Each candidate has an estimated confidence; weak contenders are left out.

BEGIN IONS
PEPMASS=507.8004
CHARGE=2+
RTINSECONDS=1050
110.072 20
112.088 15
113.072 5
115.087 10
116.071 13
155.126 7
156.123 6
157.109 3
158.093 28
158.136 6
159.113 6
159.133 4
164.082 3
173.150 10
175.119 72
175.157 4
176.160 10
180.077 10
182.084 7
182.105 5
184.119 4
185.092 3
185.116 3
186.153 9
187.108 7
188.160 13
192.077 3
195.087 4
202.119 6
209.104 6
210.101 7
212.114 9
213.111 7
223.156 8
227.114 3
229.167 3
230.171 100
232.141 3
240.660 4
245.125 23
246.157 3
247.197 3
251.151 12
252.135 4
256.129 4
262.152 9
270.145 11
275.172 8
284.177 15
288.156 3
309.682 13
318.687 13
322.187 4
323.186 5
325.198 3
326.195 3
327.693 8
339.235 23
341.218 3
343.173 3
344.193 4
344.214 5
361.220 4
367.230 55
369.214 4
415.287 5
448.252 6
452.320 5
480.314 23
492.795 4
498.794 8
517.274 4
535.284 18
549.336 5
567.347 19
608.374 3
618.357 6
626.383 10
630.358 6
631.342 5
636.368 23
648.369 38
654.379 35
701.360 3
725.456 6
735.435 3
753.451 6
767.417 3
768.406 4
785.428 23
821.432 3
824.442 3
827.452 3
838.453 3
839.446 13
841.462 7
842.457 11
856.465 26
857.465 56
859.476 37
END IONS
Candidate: [TMT6plex]-HLSSVSR, high
Mods: a TMT 6/10/11-plex tag on the N-terminus
Theoretical neutral mass: 1013.5821 Da
Precursor mass error: +4.1 ppm
Matched intensity: 56%
Measured neutral mass: 1013.586 Da
Order taken from the database: none
Fragment assignments: y1 175.119, y2 262.152, y3 361.220, y4 448.252, y5 535.284, y6 648.369, b1 367.230, b2 480.314, b3 567.347, b4 654.379, b4²⁺ 327.693, b5 753.451, y1-H2O 157.109, y1-NH3 158.093, y2-NH3 245.125, y3-NH3 344.193, y5-H2O 517.274, y6-H2O 630.358, y6-NH3 631.342, b3-H2O 549.336, b4-H2O 636.368, b4-H2O²⁺ 318.687, b5-H2O 735.435, a1 339.235, a2 452.320, a4 626.383, a5 725.456, prec-H2O²⁺ 498.794, int(SV-CO) 159.113, int(SV) 187.108, int(LSS-H2O) 270.145, int(LSS) 288.156, immonium H 110.072, immonium R-NH3 112.088, tag ion 230.171

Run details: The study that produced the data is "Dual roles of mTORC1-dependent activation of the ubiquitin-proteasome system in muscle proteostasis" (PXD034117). The sample was prepared from Mus musculus. Sample details: material: skeletal muscle. The protease used was trypsin. Acquired on Q Exactive HF.